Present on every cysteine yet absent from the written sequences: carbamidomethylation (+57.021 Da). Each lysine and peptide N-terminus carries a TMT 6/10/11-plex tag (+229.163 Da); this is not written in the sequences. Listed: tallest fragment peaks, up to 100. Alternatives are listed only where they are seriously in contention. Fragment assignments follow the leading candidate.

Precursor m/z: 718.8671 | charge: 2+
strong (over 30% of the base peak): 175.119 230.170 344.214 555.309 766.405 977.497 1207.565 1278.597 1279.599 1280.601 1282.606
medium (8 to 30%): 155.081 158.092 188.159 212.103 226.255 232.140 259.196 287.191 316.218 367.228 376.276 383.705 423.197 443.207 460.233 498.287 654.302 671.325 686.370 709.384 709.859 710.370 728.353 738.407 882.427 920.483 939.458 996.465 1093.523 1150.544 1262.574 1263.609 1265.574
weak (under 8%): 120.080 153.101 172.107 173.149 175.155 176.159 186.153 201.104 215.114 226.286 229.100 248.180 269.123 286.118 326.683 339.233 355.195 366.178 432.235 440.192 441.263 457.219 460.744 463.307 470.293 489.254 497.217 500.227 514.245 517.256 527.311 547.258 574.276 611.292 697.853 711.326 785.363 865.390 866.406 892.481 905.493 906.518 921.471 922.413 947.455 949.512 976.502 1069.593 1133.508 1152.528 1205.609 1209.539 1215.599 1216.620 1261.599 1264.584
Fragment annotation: {"175.119": "y1 +R", "232.140": "y2 +G", "460.233": "y4 +PM", "517.256": "y5 +G", "574.276": "y6 +G", "671.325": "y7 +P", "728.353": "y8 +G", "785.363": "y9 +G", "882.427": "y10 +P", "939.458": "y11 +G", "996.465": "y12 +G", "1093.523": "y13 +P", "547.258": "y13++", "1150.544": "y14 +G", "287.191": "b1 +G", "344.214": "b2 +G", "441.263": "b3 +P", "498.287": "b4 +G", "555.309": "b5 +G", "709.384": "b7 +PG", "766.405": "b8 +G", "920.483": "b10 +PG", "977.497": "b11 +G", "1205.609": "b13 +PM", "158.092": "y1-NH3", "215.114": "y2-NH3", "443.207": "y4-NH3", "500.227": "y5-NH3", "654.302": "y7-NH3", "711.326": "y8-NH3", "865.390": "y10-NH3", "922.413": "y11-NH3", "1133.508": "y14-NH3", "259.196": "a1", "316.218": "a2", "470.293": "a4", "527.311": "a5", "738.407": "a8", "892.481": "a10", "949.512": "a11", "709.859": "prec-H2O++", "212.103": "GPG internal", "269.123": "GPGG internal", "366.178": "PGGPG internal", "423.197": "PGGPGG internal", "497.217": "PGGPMG internal", "230.170": "tag ion"}
Peptide candidates:
  GGPGGPGGPGGPMGR (99%)
Elemental formula: C57[13C]4H98N19[15N]O18S; Calculated mass: 1435.7193 Da; Mass error: +0.2 ppm; Share of listed intensity explained: 53%; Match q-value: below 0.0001; Source protein: RNA-binding protein EWS (EWSR1, Q01844); Position in protein: 472-486; Observed mass: 1435.720 Da; Residues the ladder does not order: P12-M13

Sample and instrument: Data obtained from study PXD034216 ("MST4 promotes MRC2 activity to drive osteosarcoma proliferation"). Species of origin: Homo sapiens. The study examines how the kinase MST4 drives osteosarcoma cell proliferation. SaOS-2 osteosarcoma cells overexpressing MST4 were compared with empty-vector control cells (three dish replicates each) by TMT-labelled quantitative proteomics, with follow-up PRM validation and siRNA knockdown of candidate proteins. Conditions of this sample: strain: SaOS-2; material: osteosarcoma cells; tmt mix: MST4 overexpression and empty vector control, three replicates each. Peptides were produced with trypsin as the protease. Data were collected with HCD fragmentation on Orbitrap Fusion.